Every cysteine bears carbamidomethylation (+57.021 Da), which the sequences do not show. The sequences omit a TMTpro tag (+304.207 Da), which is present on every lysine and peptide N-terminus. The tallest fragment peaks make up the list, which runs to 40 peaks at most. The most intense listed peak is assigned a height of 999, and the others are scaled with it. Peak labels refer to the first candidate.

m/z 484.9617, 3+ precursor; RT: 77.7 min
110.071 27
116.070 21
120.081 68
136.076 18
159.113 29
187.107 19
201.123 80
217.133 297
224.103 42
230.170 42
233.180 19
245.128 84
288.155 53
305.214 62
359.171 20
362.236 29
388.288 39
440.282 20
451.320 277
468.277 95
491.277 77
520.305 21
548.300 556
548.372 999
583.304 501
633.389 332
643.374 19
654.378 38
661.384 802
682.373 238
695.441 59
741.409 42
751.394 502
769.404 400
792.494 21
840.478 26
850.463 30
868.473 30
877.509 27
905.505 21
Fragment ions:
- 451.32: y1 +K
- 548.37: y2 +P
- 695.44: y3 +F
- 792.49: y4 +P
- 362.24: b1 +G
- 491.28: b2 +E
- 548.30: b3 +G
- 661.38: b4 +L
- 905.51: b6 +PF
- 643.37: b4-H2O
- 520.31: a3
- 633.39: a4
- 877.51: a6
- 217.13: int PF-CO
- 245.13: int PF
- 120.08: F immonium
- 305.21: whole tag
First choice: GEGLPFPK
Assignment confidence: 99%
Mods: only the fixed ones | Monoisotopic mass: 1451.8633 Da | Mass error: -0.1 ppm | Backbone bonds with an ion: 7 of 7 | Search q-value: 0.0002 | Order taken from the database: none

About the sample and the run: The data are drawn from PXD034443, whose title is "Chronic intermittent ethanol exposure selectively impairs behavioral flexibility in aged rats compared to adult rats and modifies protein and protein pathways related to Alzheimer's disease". Sample source (organism): Rattus norvegicus. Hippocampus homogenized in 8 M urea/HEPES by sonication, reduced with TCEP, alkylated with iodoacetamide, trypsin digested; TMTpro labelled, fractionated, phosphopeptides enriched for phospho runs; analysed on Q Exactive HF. Recorded for this sample: material: hippocampus; time: young adult (8 weeks old at start); tmt mix: ethanol gavage and water gavage rats; fraction: 8. Enzyme: trypsin. The experiment used Q Exactive HF as its mass spectrometer.